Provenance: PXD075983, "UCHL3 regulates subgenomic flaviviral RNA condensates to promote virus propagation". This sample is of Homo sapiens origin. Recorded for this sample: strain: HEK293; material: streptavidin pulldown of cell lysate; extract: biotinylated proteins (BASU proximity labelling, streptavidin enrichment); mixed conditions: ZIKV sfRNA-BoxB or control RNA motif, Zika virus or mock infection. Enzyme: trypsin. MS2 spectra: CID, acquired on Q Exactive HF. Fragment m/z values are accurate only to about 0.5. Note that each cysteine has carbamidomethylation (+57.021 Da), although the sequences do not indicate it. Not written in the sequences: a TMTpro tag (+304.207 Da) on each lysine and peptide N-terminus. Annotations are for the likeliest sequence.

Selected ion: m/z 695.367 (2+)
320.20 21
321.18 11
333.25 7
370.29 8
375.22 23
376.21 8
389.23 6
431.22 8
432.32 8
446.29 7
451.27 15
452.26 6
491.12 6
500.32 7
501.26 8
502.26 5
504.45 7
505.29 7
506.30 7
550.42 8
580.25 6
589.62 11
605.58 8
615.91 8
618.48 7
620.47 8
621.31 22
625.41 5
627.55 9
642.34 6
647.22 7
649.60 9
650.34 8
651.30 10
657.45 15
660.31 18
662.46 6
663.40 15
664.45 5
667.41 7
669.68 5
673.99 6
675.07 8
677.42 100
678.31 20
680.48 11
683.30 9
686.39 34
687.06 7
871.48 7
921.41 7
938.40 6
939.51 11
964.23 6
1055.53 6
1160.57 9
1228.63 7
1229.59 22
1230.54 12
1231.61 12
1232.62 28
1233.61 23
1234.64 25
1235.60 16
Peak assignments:
mz,ion
686.39,parent-H2O 2+
501.26,y4-H2O
647.22,y5
871.48,b4
921.41,y7-NH3
580.25,b2
389.23,y3-NH3
938.40,y7
1055.53,b6
Peptide: FQYQLACR
Estimated confidence: 90%
Monoisotopic mass: 1388.7195 Da
Matched intensity: 11%
Bonds covered: 5 of 7
Organism: Homo sapiens
Residues the ladder does not order: L5-A6, C7-R8